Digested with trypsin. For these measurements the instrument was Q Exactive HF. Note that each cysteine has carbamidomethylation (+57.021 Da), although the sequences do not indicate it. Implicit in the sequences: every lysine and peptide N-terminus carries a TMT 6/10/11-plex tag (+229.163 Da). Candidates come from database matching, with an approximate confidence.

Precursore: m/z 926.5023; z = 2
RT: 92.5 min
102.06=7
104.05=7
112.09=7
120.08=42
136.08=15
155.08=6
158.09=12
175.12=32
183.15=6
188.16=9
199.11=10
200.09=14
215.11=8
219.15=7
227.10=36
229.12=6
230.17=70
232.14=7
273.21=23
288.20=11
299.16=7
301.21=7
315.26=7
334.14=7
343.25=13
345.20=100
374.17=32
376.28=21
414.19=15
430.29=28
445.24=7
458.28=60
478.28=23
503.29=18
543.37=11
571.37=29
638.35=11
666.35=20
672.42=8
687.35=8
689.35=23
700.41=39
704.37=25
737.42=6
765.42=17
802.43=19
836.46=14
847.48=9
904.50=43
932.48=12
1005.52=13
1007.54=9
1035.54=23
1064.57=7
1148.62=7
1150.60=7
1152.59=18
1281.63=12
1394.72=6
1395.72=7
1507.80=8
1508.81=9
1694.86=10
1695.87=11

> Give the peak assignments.
102.06 (Imm-E), 104.05 (Imm-M), 112.09 (Imm-R-17), 120.08 (Imm-F), 158.09 (y1-17), 175.12 (y1), 199.11 (int(PE-28)), 215.11 (y2-17), 227.10 (int(PE)), 230.17 (whole tag), 232.14 (y2), 334.14 (int(EFG)), 345.20 (b1), 374.17 (int(PEF)), 430.29 (a2), 458.28 (b2), 478.28 (y4), 503.29 (int(LIEF)), 543.37 (a3), 571.37 (b3), 672.42 (a4), 687.35 (y6-17), 689.35 (y12-17^2+), 700.41 (b4), 704.37 (y6), 847.48 (b5), 904.50 (b6), 1005.52 (y9), 1007.54 (a7), 1035.54 (b7), 1148.62 (b8), 1152.59 (y10), 1281.63 (y11), 1394.72 (y12), 1395.72 (y12 13C), 1507.80 (y13), 1508.81 (y13 13C)

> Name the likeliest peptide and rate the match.
DLIEFGMIPEFVGR [high, 99%]

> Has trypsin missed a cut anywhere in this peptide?
It has none.

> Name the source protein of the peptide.
ATP-dependent clpX-like chaperone, mitochondrial (Clpx, Q9JHS4), residues 487 to 500.

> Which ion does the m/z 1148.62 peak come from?
Peak at m/z 1148.62, assigned b8: the first 8 residues (DLIEFGMI), charge 1+.